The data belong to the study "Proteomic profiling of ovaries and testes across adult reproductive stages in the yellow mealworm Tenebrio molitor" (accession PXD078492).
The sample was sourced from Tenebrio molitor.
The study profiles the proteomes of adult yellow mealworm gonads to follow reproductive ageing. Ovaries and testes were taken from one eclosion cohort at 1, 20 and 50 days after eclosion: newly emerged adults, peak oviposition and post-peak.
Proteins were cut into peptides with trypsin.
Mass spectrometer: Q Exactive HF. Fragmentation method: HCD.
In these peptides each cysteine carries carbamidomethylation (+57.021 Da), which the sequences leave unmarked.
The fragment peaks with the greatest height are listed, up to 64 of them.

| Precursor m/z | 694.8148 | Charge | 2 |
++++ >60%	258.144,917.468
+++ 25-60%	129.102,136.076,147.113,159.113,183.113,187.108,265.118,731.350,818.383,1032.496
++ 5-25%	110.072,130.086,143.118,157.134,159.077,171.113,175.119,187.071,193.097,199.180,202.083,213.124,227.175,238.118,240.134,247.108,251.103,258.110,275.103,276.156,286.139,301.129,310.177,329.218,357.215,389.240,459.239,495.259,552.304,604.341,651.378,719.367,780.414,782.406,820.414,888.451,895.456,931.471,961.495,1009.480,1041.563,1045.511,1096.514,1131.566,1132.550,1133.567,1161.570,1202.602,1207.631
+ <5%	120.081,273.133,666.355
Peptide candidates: {"EYSNDEVYLEK": "99%"}
PTMs: none
Elemental formula: C61H89N13O24
Theoretical neutral mass: 1387.6143 Da
Mass error: +0.5 ppm
Explained intensity: 26%
Bonds covered: 8 of 10
Protein match: ubiquitinyl hydrolase 1 (GEV33_011960, A0A8J6L9E0)
Location: 721-731
Observed mass: 1387.615 Da
Stretches of unproven order: E1-Y2, N4-D5
Annotated peaks: 147.113 [y1 +K]; 276.156 [y2 +E]; 389.240 [y3 +L]; 552.304 [y4 +Y]; 651.378 [y5 +V]; 780.414 [y6 +E]; 1009.480 [y8 +ND]; 1096.514 [y9 +S]; 129.102 [y1-H2O]; 130.086 [y1-NH3]; 258.144 [y2-H2O]; 275.103 [b2-H2O]; 265.118 [a2]; 136.076 [immonium Y]
Further peaks fit a co-eluting peptide: SVAVDPTDATAVSR [z=2] - 175.119 [y1]; 187.108 [b2]; 357.215 [b4]; 604.341 [y6]; 719.367 [y7]; 820.414 [y8]; 917.468 [y9]; 1032.496 [y10]; 1131.566 [y11]; 1202.602 [y12]